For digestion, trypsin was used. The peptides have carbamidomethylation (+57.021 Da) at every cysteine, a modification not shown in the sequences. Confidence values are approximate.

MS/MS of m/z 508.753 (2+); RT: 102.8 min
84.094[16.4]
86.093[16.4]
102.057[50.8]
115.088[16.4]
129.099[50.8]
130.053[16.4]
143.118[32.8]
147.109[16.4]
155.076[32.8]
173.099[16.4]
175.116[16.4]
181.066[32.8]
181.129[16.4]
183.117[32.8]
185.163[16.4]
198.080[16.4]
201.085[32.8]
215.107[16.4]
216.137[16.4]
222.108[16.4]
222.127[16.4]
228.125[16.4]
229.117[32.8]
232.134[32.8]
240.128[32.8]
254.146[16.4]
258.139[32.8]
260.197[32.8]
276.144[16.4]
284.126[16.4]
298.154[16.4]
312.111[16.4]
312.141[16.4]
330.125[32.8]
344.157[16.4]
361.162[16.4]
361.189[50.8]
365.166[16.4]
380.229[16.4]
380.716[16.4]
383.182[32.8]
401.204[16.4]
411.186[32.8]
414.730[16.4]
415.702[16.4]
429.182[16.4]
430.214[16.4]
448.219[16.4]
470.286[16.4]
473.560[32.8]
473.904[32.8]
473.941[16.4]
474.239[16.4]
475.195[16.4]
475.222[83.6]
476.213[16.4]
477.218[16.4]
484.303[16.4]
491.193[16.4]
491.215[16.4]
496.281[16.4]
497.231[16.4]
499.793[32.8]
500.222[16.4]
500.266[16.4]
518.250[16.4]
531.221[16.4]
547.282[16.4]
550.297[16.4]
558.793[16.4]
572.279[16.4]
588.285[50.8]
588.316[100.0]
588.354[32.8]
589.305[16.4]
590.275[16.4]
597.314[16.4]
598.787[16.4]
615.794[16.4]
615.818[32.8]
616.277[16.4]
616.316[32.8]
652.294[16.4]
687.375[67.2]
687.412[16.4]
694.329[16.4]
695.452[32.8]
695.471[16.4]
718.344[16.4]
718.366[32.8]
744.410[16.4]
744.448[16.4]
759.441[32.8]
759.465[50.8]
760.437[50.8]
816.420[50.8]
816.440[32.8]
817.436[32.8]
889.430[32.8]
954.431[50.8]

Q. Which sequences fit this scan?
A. EAEVINEGR
Match probability: 99%

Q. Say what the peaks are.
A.
- 588.32: y5
- 475.22: y4
- 687.38: y6
- 102.06: a1
- 361.19: y3
- 816.42: y7
- 201.09: b2
- 229.12: y4-18^2
- 232.13: y2
- 330.13: b3
- 411.19: b4-18
- 817.44: y7 isotope
- 86.09: immonium L/I
- 175.12: y1
- 215.11: y2-17
- 312.11: b3-18
- 344.16: y3-17
- 401.20: a4
- 429.18: b4
- 500.22: parent-17^2

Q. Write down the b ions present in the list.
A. b2, b3 and b4.

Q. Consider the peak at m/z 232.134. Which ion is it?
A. The ion at m/z 232.134 is y2, corresponding to the last 2 residues (GR), charge 1+.

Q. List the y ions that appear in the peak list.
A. y1, y2, y3, y4, y5, y6 and y7.